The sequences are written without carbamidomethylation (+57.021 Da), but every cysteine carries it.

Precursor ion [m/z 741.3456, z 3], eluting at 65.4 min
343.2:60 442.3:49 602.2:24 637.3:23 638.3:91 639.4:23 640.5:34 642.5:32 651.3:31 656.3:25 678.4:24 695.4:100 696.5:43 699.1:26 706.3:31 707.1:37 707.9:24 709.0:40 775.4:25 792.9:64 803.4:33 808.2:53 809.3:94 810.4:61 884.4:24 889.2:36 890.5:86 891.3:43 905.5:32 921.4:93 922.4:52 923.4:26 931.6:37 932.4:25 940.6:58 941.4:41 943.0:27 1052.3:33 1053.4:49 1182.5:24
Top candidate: NM[Oxidation]VHPNVICDGCNGPVVGTR[Label:13C(6)15N(4)]
Confidence in the match: probable
Error: +3.8 ppm
Intensity explained: 52%
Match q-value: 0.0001
Source protein: Sequestosome-1 (SQSTM1, Q13501)
Residues: 120-139
Organism: Homo sapiens
Labelled peaks: 343.2 [y_3 +GTR[Label:13C(6)15N(4)]] | 442.3 [y_4 +V] | 638.3 [y_6 +PV] | 695.4 [y_7 +G] | 809.3 [y_8 +N] | 651.3 [y_12(2+)] | 931.6 [y_17(2+)] | 808.2 [b_7] | 921.4 [b_8 +I] | 792.9 [b_14(2+)] | 940.6 [b_17(2+) +PVV] | 639.4 [y_6 iso1] | 696.5 [y_7 iso1] | 810.4 [y_8 iso1] | 922.4 [b_8 iso1]

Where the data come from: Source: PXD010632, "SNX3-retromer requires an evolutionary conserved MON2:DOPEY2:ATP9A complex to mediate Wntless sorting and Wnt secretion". Species of origin: Homo sapiens. Sample details: strain: RPE-1; material: cell lysate; extract: GFP nanotrap immunoprecipitation; silac channels: GFP (light), GFP-SNX3 (medium), GFP-SNX12 (heavy). Enzyme used for proteolysis: trypsin. The mass spectrometer used was LTQ Orbitrap Velos, with CID as the fragmentation method. Low-resolution MS/MS; allow 0.5 m/z on fragment masses.